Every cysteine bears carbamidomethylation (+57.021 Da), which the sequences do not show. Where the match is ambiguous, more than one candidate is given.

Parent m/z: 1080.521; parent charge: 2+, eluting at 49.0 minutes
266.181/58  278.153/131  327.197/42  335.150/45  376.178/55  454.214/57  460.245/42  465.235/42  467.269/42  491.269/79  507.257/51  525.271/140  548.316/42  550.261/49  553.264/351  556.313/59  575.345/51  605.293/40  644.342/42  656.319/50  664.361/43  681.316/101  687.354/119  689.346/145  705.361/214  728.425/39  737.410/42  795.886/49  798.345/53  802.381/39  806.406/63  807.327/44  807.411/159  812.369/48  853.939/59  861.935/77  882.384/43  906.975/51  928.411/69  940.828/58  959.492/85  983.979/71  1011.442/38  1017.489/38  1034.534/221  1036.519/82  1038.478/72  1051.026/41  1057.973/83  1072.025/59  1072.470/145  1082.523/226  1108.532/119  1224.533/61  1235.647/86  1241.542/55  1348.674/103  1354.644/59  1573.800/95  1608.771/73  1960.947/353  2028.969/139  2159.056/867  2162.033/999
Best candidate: [Gln->pyro-Glu]-QSPTGVQMNSIDLTDVNVMK
Estimated probability: 0.99
Modified residues: cyclisation to pyroglutamate on the N-terminus
Molecular formula: C90H150N24O33S2
Explained intensity: 27%
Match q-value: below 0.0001
From protein: Wza (wza, A5FN23)
Measured neutral mass: 2159.027 Da
Peaks accounted for:
y2 278.15
y4 491.27
a6 525.27
b6 553.26
b7 681.32
y6-H2O 687.35
y6 705.36
y14-NH3^2+ 795.89
y7 806.41
b8 812.37
y15^2+ 853.94
y9-NH3 1017.49
y9 1034.53
precursor-NH3^2+ 1072.03
b12-NH3 1224.53
b12 1241.54
y12 1348.67
b13 1354.64

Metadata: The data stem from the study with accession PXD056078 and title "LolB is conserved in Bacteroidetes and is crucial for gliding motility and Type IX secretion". The sample comes from Flavobacterium johnsoniae. Digestion was done with trypsin. Spectrometer: timsTOF Pro.